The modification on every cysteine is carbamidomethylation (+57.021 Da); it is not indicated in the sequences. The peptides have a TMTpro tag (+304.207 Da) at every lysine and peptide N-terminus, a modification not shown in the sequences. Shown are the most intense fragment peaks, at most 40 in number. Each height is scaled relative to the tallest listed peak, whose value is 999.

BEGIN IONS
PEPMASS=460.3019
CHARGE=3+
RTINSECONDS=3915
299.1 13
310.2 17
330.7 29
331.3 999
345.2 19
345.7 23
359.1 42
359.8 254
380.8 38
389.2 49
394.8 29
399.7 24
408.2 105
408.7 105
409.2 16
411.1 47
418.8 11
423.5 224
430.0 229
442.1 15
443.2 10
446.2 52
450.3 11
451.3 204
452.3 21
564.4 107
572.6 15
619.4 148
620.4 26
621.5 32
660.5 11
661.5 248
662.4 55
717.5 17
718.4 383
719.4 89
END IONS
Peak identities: y1 +K = 451.3, y2 +L = 564.4, y3 +P = 661.5, y3²⁺ = 331.3, y4²⁺ +V = 380.8, b3 +TVN = 619.4, b4 +V = 718.4, b4²⁺ = 359.8, b5²⁺ +P = 408.7, y1 iso1 = 452.3, b3 iso1 = 620.4, y3 iso1 = 662.4, b4 iso1 = 719.4
Rank 1: TVNVPLK
Estimated confidence: 99%
Modified residues: only the fixed ones; Theoretical neutral mass: 1377.8841 Da; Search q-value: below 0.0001

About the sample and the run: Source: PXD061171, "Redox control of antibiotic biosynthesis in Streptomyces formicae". Biological source: Streptomyces formicae. Experimental condition: material: whole-cell biomass; medium: SFM agar; time: 5 days growth. The proteins were cleaved with trypsin. Spectra were recorded on Orbitrap Eclipse using CID fragmentation. Fragment masses are of low resolution, good to about 0.5 m/z.